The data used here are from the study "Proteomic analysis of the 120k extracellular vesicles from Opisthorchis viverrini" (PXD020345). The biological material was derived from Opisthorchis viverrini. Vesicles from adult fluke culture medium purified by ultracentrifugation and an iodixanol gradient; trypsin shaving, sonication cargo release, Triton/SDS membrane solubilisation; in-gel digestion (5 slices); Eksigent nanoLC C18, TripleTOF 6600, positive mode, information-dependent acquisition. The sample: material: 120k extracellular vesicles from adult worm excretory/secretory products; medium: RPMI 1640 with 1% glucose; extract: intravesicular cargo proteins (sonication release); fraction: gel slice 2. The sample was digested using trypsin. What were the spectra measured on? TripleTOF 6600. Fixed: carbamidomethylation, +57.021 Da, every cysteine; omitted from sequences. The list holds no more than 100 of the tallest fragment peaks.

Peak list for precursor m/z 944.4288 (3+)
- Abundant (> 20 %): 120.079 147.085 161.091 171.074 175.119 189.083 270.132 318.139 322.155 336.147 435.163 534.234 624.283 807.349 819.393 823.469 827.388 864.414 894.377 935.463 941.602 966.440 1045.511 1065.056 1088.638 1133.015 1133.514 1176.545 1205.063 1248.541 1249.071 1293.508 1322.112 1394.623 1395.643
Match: STFSGSGLYTIHWTGDNLSSWPDM(ox)R, probability 99%
PTMs: oxidation on M24 | Precursor error: -0.4 ppm | Explained intensity: 68% | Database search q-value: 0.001 | Protein: Glycosyl hydrolase, family 31 (X801_01528, A0A1S8X760) | Organism: Opisthorchis viverrini | Observed mass: 2830.265 Da | Residues the ladder does not order: S1-T2, L8-Y9, T10-W13, G15-L18, S20-W21, P22-D23
Interpreted peaks:
175.119 → y1
322.155 → y2
534.234 → y4
807.349 → y6
894.377 → y7
1293.508 → y11
1394.623 → y12
966.440 → y16^2
1133.015 → y19^2
1176.545 → y20^2
1205.063 → y21^2
1248.541 → y22^2
1322.112 → y23^2
189.083 → b2
336.147 → b3
624.283 → b7
171.074 → b2-H2O
318.139 → b3-H2O
161.091 → a2
120.079 → imm F
1133.514 → y19^2 M+1
1395.643 → y12 M+1